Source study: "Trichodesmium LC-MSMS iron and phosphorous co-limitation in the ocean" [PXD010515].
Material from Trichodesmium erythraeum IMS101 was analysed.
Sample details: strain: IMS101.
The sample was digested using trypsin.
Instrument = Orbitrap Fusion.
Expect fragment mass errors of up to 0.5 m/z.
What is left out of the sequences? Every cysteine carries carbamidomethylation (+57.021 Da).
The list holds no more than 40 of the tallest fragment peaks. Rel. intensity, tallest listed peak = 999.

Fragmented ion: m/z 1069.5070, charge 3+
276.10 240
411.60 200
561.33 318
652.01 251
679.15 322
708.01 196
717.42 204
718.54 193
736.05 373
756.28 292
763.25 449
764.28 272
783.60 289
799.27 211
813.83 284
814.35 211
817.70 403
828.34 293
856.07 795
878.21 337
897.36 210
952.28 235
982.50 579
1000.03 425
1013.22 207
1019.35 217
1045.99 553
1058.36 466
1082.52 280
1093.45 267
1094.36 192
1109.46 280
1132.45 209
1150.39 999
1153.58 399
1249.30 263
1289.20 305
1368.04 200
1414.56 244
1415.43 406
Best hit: ACGLAGIRPGTACEPLMTTVGSQDTTGPMTR, 90%
Modifications: only the fixed ones
Formula: C130H220N40O46S4
Mass error: +0.1 ppm
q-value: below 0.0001
Organism: Trichodesmium erythraeum
Precursor neutral mass: 3205.499 Da
Peaks accounted for:
276.10  y2
561.33  y5
763.25  y7
878.21  y8
1093.45  y10
1150.39  y11
1249.30  y12
897.36  y17++
1368.04  y26++
1045.99  y30+++
799.27  b8
1414.56  b14
708.01  b14++
756.28  b15++
1132.45  y11-H2O
952.28  y18-H2O++
764.28  y7 M+1
1094.36  y10 M+1